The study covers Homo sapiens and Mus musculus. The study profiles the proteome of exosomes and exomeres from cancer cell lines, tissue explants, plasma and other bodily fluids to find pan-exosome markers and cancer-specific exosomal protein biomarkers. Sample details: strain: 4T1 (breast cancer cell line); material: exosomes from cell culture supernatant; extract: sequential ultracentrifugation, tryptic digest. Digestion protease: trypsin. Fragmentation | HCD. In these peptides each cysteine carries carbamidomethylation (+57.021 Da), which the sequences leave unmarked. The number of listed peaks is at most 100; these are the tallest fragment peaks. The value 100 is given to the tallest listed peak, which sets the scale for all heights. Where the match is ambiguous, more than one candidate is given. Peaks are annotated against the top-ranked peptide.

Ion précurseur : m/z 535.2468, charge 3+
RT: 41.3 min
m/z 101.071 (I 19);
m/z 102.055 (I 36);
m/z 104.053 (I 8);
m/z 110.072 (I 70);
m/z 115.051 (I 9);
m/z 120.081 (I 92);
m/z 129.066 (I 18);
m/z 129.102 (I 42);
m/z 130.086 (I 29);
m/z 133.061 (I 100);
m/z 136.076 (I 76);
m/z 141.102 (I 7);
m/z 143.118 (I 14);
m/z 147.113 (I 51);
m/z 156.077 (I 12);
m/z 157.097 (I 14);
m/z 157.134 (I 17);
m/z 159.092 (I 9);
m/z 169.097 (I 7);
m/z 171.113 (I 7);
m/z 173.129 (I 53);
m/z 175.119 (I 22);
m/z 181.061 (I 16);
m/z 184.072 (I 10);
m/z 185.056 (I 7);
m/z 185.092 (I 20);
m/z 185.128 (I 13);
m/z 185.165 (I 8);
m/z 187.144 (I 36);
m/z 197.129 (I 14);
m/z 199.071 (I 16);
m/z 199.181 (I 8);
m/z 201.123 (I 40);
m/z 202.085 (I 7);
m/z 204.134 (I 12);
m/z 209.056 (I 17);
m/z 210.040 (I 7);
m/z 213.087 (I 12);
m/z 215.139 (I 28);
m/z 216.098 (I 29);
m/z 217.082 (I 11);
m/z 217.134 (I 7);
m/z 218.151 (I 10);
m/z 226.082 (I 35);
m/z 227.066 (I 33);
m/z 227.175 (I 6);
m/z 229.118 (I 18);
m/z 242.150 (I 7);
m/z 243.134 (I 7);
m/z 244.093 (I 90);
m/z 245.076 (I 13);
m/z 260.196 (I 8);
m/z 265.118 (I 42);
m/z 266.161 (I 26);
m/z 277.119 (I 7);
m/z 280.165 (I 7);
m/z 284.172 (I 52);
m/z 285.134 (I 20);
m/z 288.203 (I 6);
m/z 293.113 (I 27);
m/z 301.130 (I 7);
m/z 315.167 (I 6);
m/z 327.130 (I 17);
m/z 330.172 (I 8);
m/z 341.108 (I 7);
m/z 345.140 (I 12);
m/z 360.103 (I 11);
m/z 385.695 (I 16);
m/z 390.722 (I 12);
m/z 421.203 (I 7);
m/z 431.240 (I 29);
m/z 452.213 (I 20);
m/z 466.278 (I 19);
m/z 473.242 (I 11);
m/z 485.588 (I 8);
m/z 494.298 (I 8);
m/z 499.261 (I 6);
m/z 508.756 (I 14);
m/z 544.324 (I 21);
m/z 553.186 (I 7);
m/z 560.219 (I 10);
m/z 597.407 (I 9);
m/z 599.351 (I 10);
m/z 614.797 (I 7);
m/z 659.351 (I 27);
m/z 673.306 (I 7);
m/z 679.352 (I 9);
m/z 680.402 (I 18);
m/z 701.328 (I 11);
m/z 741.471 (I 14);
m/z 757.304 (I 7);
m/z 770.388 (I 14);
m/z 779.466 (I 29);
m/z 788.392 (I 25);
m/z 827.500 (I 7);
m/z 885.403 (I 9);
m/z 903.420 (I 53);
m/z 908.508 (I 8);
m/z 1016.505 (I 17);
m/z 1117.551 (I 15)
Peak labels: y1+ (147.113), y2+ (284.172), y3+ (431.240), y4+ (544.324), y5+ (659.351), y6+ (788.392), y7+ (903.420), y7++ (452.213), y8+ (1016.505), y8++ (508.756), y9+ (1117.551), b2+ (244.093), y1-H2O+ (129.102), y1-NH3+ (130.086), y2-H2O+ (266.161), y6-H2O+ (770.388), y6-H2O++ (385.695), y7-H2O+ (885.403), y10-H2O++ (614.797), b2-H2O+ (226.082), b2-NH3+ (227.066), b3-NH3+ (341.108), a2+ (216.098), internal NET-H2O (327.130), internal NET (345.140), internal DED (360.103), immonium Q (101.071), immonium E (102.055), immonium H (110.072), immonium F (120.081)
Top candidate: DQNETLDEDLFHK
Conf.: near certain
Elemental formula: C68H102N18O27; Monoisotopic mass: 1602.7162 Da; Precursor error: +1.5 ppm; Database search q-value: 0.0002; Precursor neutral mass: 1602.719 Da; Stretches of unproven order: D1-Q2, N3-E4